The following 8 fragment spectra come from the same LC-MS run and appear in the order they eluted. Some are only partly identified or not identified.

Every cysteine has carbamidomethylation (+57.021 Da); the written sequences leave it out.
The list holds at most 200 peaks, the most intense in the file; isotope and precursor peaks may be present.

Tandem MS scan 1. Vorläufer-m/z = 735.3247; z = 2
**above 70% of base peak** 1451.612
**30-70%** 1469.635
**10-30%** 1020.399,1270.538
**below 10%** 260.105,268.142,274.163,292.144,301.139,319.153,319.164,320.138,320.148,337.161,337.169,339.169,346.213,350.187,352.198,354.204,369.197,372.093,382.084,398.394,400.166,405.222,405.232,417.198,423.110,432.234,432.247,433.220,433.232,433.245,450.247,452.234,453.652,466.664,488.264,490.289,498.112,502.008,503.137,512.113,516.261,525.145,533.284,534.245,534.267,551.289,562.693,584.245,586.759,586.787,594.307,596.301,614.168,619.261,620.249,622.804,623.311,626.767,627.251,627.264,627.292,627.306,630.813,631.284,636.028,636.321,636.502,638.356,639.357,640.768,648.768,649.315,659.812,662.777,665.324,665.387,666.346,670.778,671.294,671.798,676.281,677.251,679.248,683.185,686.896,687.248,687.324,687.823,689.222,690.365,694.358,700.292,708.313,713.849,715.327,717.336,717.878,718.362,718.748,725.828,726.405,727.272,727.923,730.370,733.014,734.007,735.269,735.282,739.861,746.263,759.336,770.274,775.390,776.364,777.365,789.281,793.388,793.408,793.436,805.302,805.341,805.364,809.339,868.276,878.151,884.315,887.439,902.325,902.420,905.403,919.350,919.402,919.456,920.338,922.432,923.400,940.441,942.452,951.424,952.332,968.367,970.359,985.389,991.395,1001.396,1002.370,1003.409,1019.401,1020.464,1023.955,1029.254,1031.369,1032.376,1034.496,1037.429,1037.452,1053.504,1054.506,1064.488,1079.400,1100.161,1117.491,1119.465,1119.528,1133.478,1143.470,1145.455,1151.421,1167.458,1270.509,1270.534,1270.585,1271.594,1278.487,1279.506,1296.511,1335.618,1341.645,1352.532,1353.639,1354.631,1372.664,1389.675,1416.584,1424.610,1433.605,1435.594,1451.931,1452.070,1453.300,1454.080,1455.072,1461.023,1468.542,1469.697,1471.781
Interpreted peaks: y4 at 677.25 | y5 +Q at 805.30 | y6 +N at 919.35 | y7 +T at 1020.40 | y8 +L at 1133.48 | y9 +H at 1270.54 | y10^2+ +A at 671.29 | b3 +QAH at 337.16 | b4 +L at 450.25 | b5 +T at 551.29 | b7 +NQ at 793.39 | b9 +Y(ph)M at 1167.46 | b9^2+ at 584.25 | y3-NH3 at 417.20 | y6-NH3 at 902.33 | y7-H2O at 1002.37 | y9-H2O^2+ at 626.77 | y9-NH3^2+ at 627.25 | y10-NH3^2+ at 662.78 | b3-H2O at 319.15 | b3-NH3 at 320.14 | b4-H2O at 432.23 | b4-NH3 at 433.22 | b5-H2O at 533.28 | b5-NH3 at 534.27 | b7-H2O at 775.39 | b7-NH3 at 776.36 | b8-NH3 at 1019.40 | b10-NH3 at 1278.49 | precursor at 1469.64 | int HLT at 352.20 | int QY(ph)M at 503.14 | y9-H2O^2+ 13C at 627.26 | y10^2+ 13C at 671.80
Plausible peptides:
  QAHLTNQY(ph)MQR | firm
PTMs: phosphorylation on Y8 | Molecular formula: C58H93N20O21PS | Cleavages seen: 8 of 10 | Protein match: Polyadenylate-binding protein 1 (PABPC1, P11940) | Organism: Homo sapiens | Measured neutral mass: 1468.635 Da

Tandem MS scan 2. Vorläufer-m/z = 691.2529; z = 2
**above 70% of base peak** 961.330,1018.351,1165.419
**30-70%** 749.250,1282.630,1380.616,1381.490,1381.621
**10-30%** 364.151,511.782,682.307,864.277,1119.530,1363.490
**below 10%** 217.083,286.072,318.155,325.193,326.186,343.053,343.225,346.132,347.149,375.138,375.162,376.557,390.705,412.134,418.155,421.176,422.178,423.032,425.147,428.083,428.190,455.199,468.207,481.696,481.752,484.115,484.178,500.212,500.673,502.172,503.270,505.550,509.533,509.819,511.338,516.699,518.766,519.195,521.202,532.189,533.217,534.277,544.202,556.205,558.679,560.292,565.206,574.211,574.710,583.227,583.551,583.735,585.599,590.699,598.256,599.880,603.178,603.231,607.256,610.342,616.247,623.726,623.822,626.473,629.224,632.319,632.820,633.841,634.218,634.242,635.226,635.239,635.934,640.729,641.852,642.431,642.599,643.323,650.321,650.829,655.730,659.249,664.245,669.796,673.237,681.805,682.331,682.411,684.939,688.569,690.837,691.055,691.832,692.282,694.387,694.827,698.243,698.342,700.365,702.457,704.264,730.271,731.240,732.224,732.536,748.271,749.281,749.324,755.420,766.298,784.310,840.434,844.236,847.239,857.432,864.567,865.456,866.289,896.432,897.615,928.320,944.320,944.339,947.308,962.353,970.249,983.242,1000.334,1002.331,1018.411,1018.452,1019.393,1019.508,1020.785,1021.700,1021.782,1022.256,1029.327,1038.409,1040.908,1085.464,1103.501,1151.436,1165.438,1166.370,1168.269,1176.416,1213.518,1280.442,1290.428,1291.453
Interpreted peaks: y2 +Y(ph)R at 418.16 | y3 +T at 519.20 | y4 +D at 634.22 | y5 +D at 749.25 | y6 +D at 864.28 | y7 +P at 961.33 | y8 +G at 1018.35 | y9 +F at 1165.42 | y10 +D at 1280.44 | y10^2+ at 640.73 | b2 +TD at 217.08 | b3 +F at 364.15 | b4 +G at 421.18 | b7 +PDD at 748.27 | y3-NH3 at 502.17 | y5-H2O at 731.24 | y5-NH3 at 732.22 | y6-NH3 at 847.24 | y8-H2O at 1000.33 | y8-H2O^2+ at 500.67 | y9-H2O^2+ at 574.21 | b5-H2O at 500.21 | b7-H2O at 730.27 | precursor at 1381.49 | y9-H2O^2+ 13C at 574.71 | y4 13C at 635.23
Plausible peptides:
  TDFGPDDDTY(ph)R | firm
PTMs: phosphorylation on Y10 | Molecular formula: C55H77N14O26P | Cleavages seen: 9 of 10 | Protein match: Zinc finger and BTB domain-containing protein 11 (ZBTB11, O95625) | Organism: Homo sapiens | Measured neutral mass: 1380.491 Da

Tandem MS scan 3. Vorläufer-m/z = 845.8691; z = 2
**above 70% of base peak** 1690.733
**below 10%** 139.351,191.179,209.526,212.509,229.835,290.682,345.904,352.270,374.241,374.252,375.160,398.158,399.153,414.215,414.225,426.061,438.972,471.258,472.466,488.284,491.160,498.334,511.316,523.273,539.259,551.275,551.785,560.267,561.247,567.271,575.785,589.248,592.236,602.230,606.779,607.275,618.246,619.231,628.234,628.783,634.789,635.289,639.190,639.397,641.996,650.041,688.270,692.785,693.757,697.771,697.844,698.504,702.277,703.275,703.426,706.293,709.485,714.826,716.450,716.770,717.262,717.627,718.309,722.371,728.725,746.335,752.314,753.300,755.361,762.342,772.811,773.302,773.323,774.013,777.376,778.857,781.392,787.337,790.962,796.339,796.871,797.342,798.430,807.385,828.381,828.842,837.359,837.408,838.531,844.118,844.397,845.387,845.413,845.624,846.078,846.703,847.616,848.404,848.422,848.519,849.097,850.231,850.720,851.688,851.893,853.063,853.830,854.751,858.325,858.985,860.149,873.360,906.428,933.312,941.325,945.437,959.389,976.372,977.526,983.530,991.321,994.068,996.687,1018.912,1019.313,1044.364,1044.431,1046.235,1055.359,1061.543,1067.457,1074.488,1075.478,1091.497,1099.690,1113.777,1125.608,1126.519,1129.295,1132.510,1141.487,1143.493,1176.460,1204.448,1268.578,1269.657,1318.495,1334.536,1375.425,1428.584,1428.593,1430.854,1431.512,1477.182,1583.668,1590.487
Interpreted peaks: y3 +NLK at 374.24 | y4 +N at 488.28 | y7 +Y(ph)TI at 945.44 | y8 +E at 1074.49 | y10 +GH at 1268.58 | y10^2+ at 634.79 | y11 +C at 1428.59 | y12^2+ +Y at 796.34 | b9^2+ at 602.23 | b11 +NN at 1431.51 | b12^2+ +L at 772.81 | y4-NH3 at 471.26 | y11-NH3^2+ at 706.29 | y12-H2O^2+ at 787.34 | precursor-H3PO4^2+ at 796.87 | precursor-NH3^2+ at 837.36 | precursor at 1690.73 | y10^2+ 13C at 635.29
Plausible peptides:
  VYCGHEY(ph)TINNLK | tentative
  VYCGHEYT(ph)INNLK | speculative
Localization is not certain.
Measured neutral mass: 1689.724 Da

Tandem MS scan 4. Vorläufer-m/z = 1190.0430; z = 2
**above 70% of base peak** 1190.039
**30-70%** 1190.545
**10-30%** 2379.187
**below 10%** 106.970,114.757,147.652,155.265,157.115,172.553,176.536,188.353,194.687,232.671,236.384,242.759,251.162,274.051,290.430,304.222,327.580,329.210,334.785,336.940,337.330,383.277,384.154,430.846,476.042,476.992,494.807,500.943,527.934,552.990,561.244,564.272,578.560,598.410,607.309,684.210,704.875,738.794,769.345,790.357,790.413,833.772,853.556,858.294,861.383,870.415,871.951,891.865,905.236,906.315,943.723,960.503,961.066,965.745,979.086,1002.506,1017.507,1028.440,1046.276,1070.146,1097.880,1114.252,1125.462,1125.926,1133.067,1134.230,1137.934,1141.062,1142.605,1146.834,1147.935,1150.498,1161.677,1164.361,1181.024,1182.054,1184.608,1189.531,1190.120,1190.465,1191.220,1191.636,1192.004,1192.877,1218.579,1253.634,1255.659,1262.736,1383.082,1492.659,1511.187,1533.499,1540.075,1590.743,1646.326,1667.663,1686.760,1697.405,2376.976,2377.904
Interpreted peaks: y5 at 564.27 | y7 +PE at 790.36 | y9 +IV at 1002.51 | y12 +PGV at 1255.66 | b7 at 769.35 | b16 at 1686.76 | y14-NH3 at 1492.66 | precursor-H3PO4^2+ at 1141.06 | precursor-H2O^2+ at 1181.02 | precursor^2+ at 1190.04 | precursor^2+ 13C at 1190.55
Plausible peptides:
  NDHLTSTTSS(ph)PGVIVPESSENK | tentative
  NDHLTSTTS(ph)SPGVIVPESSENK | speculative
Localization is not certain.
Protein match: Geminin (GMNN, O75496) | Organism: Homo sapiens | Measured neutral mass: 2378.071 Da

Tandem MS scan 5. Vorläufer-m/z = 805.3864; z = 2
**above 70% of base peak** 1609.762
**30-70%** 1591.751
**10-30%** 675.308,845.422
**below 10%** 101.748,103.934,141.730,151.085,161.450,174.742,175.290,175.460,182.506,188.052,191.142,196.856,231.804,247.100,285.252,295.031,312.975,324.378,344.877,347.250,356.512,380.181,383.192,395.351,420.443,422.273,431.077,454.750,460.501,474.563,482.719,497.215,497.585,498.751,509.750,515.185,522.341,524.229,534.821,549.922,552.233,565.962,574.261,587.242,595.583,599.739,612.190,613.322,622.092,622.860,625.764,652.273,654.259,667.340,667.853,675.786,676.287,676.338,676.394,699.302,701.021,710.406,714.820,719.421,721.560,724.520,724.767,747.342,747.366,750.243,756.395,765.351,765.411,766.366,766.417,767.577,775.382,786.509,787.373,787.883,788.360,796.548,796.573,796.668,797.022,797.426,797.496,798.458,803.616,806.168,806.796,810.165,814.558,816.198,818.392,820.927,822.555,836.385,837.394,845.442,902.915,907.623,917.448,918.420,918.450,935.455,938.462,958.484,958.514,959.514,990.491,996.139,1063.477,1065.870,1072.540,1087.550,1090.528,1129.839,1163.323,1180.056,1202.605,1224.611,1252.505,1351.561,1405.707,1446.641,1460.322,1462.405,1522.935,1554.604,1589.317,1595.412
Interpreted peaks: y4 at 574.26 | y5 +T at 675.31 | y7 +AV at 845.42 | y8 +L at 958.48 | y11^2+ +QHQ at 676.34 | b5 at 652.27 | b6 +L at 765.35 | b7 +A at 836.39 | b8 +V at 935.46 | b11^2+ +TAY(ph) at 675.79 | y11-H2O^2+ at 667.34 | b6-H2O at 747.34 | b8-H2O at 917.45 | b8-NH3 at 918.42 | b9-H2O^2+ at 509.75 | b10-NH3 at 1090.53 | b12-NH3 at 1446.64 | precursor-H3PO4^2+ at 756.40 | precursor at 1609.76 | int VTAY(ph) at 515.19 | b7 13C at 837.39
Plausible peptides:
  EEQHQLAVTAY(ph)LK | firm
PTMs: phosphorylation on Y11 | Molecular formula: C68H109N18O25P | Cleavages seen: 7 of 12 | Protein match: Eukaryotic translation initiation factor 3 subunit A (EIF3A, Q14152) | Organism: Homo sapiens | Measured neutral mass: 1608.758 Da

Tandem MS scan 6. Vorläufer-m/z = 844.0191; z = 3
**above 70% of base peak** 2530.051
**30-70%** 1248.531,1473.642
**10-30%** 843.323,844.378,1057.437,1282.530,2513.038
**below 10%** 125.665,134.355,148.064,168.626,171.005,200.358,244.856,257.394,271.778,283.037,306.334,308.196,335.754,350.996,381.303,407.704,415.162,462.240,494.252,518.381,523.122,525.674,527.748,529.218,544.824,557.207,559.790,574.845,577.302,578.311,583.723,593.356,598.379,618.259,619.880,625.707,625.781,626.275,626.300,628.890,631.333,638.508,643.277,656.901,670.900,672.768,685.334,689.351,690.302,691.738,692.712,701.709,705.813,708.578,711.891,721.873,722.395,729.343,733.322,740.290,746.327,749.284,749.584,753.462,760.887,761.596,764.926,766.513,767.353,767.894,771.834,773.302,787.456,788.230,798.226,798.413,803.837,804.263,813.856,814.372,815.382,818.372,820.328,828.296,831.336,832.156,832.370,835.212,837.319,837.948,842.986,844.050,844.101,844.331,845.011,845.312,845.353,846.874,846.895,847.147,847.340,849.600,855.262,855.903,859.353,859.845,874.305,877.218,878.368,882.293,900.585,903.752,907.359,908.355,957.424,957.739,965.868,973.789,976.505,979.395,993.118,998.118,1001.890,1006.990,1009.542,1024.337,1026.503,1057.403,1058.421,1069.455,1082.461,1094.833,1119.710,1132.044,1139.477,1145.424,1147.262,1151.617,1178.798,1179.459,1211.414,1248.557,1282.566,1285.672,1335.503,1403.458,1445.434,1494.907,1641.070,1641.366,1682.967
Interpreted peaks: y5 at 577.30 | y6 +Y(ph) at 820.33 | y7 +S at 907.36 | y10 +PPF at 1248.53 | y12 +PQ at 1473.64 | b5 at 618.26 | b7 +PV at 814.37 | b7^2+ at 407.70 | b8 +Y(ph) at 1057.40 | b8^2+ at 529.22 | b10 +PQ at 1282.53 | b11^2+ +P at 690.30 | b13-NH3^2+ at 803.84 | b14-H2O^2+ at 846.87 | b14-NH3^2+ at 847.34 | precursor at 2530.05 | y7 13C at 908.36
Plausible peptides:
  DVHHEPVY(ph)PQPPFSY(ph)SDLSR | good
PTMs: phosphorylation on Y8 and phosphorylation on Y15 | Molecular formula: C108H154N28O39P2 | Cleavages seen: 8 of 19 | Protein match: DNA polymerase alpha subunit B (POLA2, Q14181) | Organism: Homo sapiens | Measured neutral mass: 2529.035 Da

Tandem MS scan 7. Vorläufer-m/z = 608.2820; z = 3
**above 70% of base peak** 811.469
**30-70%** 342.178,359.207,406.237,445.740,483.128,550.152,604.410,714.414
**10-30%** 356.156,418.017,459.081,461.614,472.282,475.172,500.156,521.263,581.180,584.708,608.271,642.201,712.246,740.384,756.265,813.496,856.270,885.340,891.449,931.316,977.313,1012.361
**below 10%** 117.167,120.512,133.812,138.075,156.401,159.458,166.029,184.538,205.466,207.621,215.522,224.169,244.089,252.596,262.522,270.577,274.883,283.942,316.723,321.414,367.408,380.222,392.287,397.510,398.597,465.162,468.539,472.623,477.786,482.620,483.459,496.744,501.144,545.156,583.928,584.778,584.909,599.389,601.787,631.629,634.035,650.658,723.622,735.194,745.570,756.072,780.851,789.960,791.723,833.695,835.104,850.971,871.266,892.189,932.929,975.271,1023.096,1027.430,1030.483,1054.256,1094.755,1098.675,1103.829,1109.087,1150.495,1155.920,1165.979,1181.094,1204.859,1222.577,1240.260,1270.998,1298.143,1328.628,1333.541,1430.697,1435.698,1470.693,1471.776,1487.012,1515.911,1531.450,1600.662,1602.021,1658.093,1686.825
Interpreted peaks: y3 +PSR at 359.21 | y4 +L at 472.28 | y6 +EI at 714.41 | y7 +P at 811.47 | y7^2+ at 406.24 | b3 +QQY(ph) at 500.16 | b5 +PD at 712.25 | b7 +WN at 1012.36 | y3-NH3 at 342.18 | b3-NH3 at 483.13 | b10-H2O at 1333.54 | int Y(ph)PDW at 642.20
Plausible peptides:
  QQY(ph)PDWNPEILPSR | good
PTMs: phosphorylation on Y3 | Molecular formula: C79H116N21O27P | Cleavages seen: 6 of 13 | Protein match: Zinc finger protein 638 (ZNF638, Q14966) | Organism: Homo sapiens | Measured neutral mass: 1821.824 Da

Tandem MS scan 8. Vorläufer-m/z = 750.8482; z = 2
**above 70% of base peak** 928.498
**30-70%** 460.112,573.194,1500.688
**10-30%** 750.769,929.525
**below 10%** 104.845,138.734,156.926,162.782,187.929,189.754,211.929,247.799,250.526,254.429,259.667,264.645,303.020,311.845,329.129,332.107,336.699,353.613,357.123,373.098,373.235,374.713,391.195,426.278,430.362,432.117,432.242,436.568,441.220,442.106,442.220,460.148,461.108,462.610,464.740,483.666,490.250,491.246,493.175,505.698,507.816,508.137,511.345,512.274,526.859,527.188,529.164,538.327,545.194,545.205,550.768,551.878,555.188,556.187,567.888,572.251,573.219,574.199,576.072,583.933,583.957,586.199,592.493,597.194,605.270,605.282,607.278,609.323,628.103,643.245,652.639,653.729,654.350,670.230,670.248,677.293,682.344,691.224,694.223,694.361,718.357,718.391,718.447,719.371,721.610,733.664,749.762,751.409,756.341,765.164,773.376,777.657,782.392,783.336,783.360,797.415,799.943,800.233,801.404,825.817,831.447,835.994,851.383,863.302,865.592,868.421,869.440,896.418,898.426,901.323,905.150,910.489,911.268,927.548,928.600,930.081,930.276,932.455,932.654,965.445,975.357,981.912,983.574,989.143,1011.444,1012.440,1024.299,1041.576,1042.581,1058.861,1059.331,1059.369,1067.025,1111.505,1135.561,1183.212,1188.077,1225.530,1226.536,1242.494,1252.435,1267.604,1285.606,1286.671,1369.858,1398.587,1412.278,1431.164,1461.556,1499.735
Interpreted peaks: y4 at 490.25 | y5 +D at 605.28 | y6 +L at 718.36 | y7 +L at 831.45 | y8 +P at 928.50 | y9 +I at 1041.58 | b3 +TDY(ph) at 460.11 | b4 +I at 573.19 | b5 +P at 670.25 | b6 +L at 783.34 | b7 +L at 896.42 | b8 +D at 1011.44 | b10 +VD at 1225.53 | y8-H2O at 910.49 | y10-NH3 at 1267.60 | b3-H2O at 442.11 | b4-H2O at 555.19 | a3 at 432.12 | a7 at 868.42 | precursor at 1500.69 | int Y(ph)I at 357.12 | int PLLDV at 538.33 | b4 13C at 574.20 | y9 13C at 1042.58 | b10 13C at 1226.54
Plausible peptides:
  TDY(ph)IPLLDVDEK | firm
PTMs: phosphorylation on Y3 | Molecular formula: C64H102N13O26P | Cleavages seen: 7 of 11 | Protein match: Microtubule-associated protein 4 (MAP4, P27816) | Organism: Homo sapiens | Measured neutral mass: 1499.682 Da

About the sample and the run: In terms of species, the sample is from Homo sapiens. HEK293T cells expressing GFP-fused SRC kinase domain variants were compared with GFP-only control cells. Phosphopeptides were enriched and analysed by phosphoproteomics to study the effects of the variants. Lysate digested with EasyPep Mini kit; phosphopeptides enriched with High-Select TiO2 kit; LC-MS/MS. Sample details: strain: HEK293T; material: cell lysate; extract: TiO2 phosphopeptide enrichment. Protein digestion was performed with trypsin.